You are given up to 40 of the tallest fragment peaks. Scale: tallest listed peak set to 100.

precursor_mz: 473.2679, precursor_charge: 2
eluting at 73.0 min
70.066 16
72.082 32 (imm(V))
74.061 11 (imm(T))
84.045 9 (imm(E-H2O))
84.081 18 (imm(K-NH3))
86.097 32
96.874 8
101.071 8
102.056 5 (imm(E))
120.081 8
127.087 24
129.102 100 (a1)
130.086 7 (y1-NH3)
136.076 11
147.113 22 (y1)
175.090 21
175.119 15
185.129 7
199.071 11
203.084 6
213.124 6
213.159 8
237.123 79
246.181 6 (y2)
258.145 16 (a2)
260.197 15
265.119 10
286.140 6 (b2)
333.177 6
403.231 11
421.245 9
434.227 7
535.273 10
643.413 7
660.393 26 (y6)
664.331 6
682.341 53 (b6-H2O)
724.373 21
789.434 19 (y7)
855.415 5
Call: (cam)-VEDVTVVK (85%)
Elemental formula: C41H72N10O15
Theoretical neutral mass: 944.5179 Da
Precursor mass error: +3.6 ppm
Backbone bonds with an ion: 4 of 7
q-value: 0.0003
Observed mass: 944.521 Da

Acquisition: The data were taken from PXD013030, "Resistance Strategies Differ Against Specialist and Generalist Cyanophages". Cleavage enzyme: trypsin. Which instrument and fragmentation? Q Exactive and HCD.